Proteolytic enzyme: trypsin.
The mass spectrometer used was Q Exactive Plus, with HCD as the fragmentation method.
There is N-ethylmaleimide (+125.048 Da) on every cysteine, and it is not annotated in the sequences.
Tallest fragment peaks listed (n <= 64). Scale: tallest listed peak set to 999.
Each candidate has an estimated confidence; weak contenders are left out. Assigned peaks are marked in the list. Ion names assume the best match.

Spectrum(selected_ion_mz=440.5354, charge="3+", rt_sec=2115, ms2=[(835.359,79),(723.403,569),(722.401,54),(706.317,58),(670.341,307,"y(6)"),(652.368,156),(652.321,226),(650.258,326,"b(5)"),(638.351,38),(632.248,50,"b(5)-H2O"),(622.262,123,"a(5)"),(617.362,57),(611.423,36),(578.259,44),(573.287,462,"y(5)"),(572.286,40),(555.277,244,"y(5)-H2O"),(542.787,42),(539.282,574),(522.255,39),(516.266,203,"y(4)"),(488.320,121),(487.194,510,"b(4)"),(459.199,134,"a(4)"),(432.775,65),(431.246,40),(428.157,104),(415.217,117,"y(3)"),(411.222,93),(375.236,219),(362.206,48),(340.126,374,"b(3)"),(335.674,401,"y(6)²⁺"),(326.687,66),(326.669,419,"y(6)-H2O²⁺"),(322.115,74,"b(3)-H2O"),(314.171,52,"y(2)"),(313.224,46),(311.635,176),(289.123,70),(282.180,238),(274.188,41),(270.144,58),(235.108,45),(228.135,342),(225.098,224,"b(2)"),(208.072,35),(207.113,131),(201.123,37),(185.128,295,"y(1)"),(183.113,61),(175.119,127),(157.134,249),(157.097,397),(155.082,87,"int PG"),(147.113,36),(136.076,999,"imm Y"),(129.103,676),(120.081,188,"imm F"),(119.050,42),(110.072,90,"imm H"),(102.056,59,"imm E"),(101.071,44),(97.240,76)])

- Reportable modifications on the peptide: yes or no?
  Yes, the peptide is modified: a heavy SILAC label on R11.

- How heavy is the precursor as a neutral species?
  1318.584 Da, found by subtracting 1.00728 from the m/z and multiplying the difference by 3.

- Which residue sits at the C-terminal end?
  It is arginine (R).

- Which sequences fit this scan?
  SHDFYPGTTER[Label:13C(6)15N(4)] [firm]

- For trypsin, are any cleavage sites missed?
  Missed cleavages: none.

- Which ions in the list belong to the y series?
  y1, y2, y3, y4, y5 and y6.

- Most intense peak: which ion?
  m/z 136.076 is assigned as imm Y, that is, the immonium ion of tyrosine.

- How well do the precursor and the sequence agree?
  The error is +2.0 ppm, given a calculated m/z of 440.5345.